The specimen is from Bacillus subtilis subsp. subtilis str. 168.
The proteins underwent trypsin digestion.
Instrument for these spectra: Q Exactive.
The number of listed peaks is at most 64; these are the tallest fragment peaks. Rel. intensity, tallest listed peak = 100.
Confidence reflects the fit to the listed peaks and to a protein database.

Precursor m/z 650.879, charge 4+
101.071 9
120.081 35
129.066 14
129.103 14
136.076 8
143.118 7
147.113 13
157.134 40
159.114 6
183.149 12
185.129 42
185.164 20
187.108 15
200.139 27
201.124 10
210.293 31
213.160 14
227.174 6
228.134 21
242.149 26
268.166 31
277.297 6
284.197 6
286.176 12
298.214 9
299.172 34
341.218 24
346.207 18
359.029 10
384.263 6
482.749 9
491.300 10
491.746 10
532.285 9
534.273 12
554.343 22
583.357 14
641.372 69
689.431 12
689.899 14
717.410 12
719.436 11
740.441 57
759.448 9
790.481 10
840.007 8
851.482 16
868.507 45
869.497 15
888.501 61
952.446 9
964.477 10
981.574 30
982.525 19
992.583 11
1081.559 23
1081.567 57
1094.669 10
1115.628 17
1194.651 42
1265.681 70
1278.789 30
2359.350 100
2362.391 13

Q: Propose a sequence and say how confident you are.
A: AGIPLGHEFTSLVLALLQVSGRPPK
How sure: high

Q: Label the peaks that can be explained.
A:
m/z 147.113: y1
m/z 341.218: y3
m/z 554.343: y5
m/z 641.372: y6
m/z 740.441: y7
m/z 868.507: y8
m/z 981.574: y9
m/z 491.300: y9^2+
m/z 1094.669: y10
m/z 583.357: y11^2+
m/z 1278.789: y12
m/z 689.431: y13^2+
m/z 840.007: y16^2+
m/z 2359.350: y22
m/z 129.066: b2
m/z 242.149: b3
m/z 129.103: y1-18
m/z 101.071: a2
m/z 268.166: internal GIP
m/z 284.197: internal VLA
m/z 298.214: internal LAL
m/z 120.081: F immonium

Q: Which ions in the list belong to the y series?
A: y1, y3, y5, y6, y7, y8, y9, y10, y11, y12, y13, y16 and y22.

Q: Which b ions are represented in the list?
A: b2 and b3.